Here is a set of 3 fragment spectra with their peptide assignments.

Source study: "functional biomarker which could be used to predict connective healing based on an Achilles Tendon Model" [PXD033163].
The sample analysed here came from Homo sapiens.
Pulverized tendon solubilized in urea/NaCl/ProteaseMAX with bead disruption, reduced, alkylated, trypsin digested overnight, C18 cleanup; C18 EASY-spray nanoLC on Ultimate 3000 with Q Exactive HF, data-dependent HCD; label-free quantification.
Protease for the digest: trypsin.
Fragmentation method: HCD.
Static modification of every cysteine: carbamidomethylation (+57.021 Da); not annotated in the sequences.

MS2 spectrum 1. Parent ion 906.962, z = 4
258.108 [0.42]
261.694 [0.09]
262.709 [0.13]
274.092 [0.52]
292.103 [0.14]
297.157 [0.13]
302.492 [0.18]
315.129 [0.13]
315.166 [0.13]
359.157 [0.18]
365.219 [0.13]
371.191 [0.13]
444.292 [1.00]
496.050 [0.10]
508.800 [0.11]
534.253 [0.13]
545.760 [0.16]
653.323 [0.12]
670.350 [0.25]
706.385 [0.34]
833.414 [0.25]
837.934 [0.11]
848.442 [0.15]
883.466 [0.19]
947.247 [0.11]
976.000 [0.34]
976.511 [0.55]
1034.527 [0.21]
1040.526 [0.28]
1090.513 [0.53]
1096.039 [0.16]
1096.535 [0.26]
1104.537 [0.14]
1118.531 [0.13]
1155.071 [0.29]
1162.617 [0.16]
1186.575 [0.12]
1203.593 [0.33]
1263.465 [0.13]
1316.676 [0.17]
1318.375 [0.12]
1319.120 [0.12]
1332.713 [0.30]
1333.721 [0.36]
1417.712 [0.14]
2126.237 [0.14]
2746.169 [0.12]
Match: DKAQNLYQELLTQEGQASFQGLKDNVFDGLVR
Match confidence: 90%
Protein match: Apolipoprotein B-100 (APOB, P04114)
Protein's organism: Homo sapiens
Measured neutral mass: 3623.819 Da
Stretches of unproven order: D1-A3, Q4-L6, Q8-E9, G15-Q16, A17-Q20, G21-L22, D24-V26, F27-D28, G29-R32
Assigned peaks: 444.292 -> y4 | 706.385 -> y6 | 1034.527 -> y9 | 1162.617 -> y10 | 1332.713 -> y12 | 883.466 -> y16^2+ | 976.000 -> y18^2+ | 1040.526 -> y19^2+ | 1104.537 -> y20^2+ | 1155.071 -> y21^2+ | 315.166 -> b3 | 670.350 -> b6 | 833.414 -> b7 | 1090.513 -> b9 | 545.760 -> b9^2+ | 1203.593 -> b10 | 1316.676 -> b11 | 1417.712 -> b12 | 1096.039 -> y20-17^2+ | 297.157 -> b3-18 | 653.323 -> b6-17 | 1186.575 -> b10-17 | 258.108 -> internal QE | 315.129 -> internal QEG | 359.157 -> internal TQE | 371.191 -> internal QEL | 534.253 -> internal LYQE | 1096.535 -> y20-17^2+ 13C | 1333.721 -> y12 13C

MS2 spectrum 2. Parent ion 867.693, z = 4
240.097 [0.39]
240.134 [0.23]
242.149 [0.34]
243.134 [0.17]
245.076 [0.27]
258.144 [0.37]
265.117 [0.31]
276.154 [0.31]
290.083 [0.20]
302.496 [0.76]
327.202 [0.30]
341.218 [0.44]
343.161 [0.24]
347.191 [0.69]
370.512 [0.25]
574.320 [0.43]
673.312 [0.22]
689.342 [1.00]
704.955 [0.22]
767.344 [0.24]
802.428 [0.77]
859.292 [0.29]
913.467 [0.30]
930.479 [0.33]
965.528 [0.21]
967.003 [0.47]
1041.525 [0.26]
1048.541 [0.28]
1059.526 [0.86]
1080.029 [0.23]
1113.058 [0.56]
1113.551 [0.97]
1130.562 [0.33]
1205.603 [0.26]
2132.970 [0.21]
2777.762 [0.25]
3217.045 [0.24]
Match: GFMYDRPLRLNLLDLDYELAEQLDNIAEK
Match confidence: 90%
Protein match: Collagen alpha-3(VI) chain (COL6A3, P12111)
Protein's organism: Homo sapiens
Measured neutral mass: 3466.743 Da
Stretches of unproven order: G1-D16, N25-I26, E28-K29
Assigned peaks: 276.154 -> y2 | 347.191 -> y3 | 574.320 -> y5 | 689.342 -> y6 | 802.428 -> y7 | 930.479 -> y8 | 1059.526 -> y9 | 1130.562 -> y10 | 967.003 -> b16^2+ | 1048.541 -> b17^2+ | 1113.058 -> b18^2+ | 258.144 -> y2-18 | 913.467 -> y8-17 | 1041.525 -> y9-18 | 1113.551 -> y10-17 | 242.149 -> internal QL | 243.134 -> internal EL | 341.218 -> internal LNL | 343.161 -> internal LDN

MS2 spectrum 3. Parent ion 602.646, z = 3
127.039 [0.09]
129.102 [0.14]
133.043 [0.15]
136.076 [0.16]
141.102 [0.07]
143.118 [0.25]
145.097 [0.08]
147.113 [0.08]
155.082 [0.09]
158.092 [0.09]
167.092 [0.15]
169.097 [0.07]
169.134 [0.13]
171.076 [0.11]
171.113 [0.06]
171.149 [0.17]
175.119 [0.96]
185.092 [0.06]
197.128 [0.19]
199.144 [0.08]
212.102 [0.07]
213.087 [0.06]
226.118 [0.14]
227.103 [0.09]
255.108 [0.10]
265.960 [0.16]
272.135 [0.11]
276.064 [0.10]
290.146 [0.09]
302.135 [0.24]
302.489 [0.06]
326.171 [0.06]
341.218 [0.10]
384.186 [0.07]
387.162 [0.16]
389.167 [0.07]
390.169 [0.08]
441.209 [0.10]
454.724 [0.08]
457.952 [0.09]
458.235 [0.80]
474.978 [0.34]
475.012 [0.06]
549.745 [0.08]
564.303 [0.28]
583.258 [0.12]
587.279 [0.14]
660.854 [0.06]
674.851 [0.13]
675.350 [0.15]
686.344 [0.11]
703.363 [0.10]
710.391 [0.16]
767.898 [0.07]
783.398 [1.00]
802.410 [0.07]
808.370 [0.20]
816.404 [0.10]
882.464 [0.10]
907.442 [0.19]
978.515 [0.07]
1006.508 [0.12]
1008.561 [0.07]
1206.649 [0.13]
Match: DRDGRPQVVPVEGPER
Match confidence: 99%
Protein match: Tenascin-X (TNXB, P22105)
Protein's organism: Homo sapiens
Measured neutral mass: 1804.916 Da
Stretches of unproven order: G4-R5, P6-V8, P14-E15
Assigned peaks: 175.119 -> y1 | 458.235 -> y4 | 587.279 -> y5 | 686.344 -> y6 | 783.398 -> y7 | 882.464 -> y8 | 1206.649 -> y11 | 710.391 -> y13^2+ | 767.898 -> y14^2+ | 564.303 -> y15^3+ | 272.135 -> b2 | 387.162 -> b3 | 674.851 -> b12^2+ | 703.363 -> b13^2+ | 816.404 -> b15^2+ | 158.092 -> y1-17 | 384.186 -> y3-17 | 441.209 -> y4-17 | 255.108 -> b2-17 | 583.258 -> b5-17 | 808.370 -> b7-17 | 907.442 -> b8-17 | 1006.508 -> b9-17 | 155.082 -> internal GP | 169.134 -> internal VP-28 | 171.149 -> internal VV-28 | 197.128 -> internal VP | 199.144 -> internal VV | 226.118 -> internal PQ | 227.103 -> internal PE | 326.171 -> internal PVE | 675.350 -> b12^2+ 13C